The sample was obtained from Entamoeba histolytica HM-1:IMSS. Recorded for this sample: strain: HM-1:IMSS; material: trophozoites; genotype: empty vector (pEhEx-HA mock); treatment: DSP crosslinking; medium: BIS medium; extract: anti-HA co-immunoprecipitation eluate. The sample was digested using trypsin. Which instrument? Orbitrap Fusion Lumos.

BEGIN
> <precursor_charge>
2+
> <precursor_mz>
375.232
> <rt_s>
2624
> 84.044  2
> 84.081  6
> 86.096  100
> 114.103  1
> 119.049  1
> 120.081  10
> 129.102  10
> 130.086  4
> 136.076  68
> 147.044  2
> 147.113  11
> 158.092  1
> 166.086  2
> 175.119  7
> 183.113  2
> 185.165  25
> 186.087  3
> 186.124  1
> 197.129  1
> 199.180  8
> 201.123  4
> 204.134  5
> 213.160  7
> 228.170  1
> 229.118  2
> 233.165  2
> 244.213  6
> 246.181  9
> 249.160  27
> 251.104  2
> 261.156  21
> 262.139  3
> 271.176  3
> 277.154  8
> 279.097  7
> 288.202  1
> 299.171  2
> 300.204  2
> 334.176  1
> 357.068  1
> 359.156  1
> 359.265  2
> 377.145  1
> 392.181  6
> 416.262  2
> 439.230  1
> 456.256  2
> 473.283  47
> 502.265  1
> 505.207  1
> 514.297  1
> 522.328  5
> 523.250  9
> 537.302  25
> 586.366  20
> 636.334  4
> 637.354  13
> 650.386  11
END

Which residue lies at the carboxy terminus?
Lysine (K)

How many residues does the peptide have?
Its length is 7 residues.

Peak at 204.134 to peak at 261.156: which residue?
gap=57.022; residue=glycine (G); residue mass=57.021

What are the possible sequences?
VLYLGGK (confidence 0.95)

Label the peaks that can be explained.
m/z 86.10: Imm-L/I
m/z 136.08: Imm-Y
m/z 249.16: int. LY-CO
m/z 185.17: a2
m/z 537.30: y5
m/z 261.16: y3
m/z 147.11: y1
m/z 650.39: y6
m/z 129.10: y1-H2O
m/z 277.15: int. LY
m/z 213.16: b2
m/z 84.08: Imm-K-NH3
m/z 204.13: y2
m/z 130.09: y1-NH3
m/z 186.12: y2-H2O
m/z 334.18: int. YLG

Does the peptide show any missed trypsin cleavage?
No missed sites.

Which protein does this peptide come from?
Uncharacterized protein (EHI_141330, C4LW18), residues 342 to 348.

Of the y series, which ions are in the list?
y1, y2, y3, y5 and y6.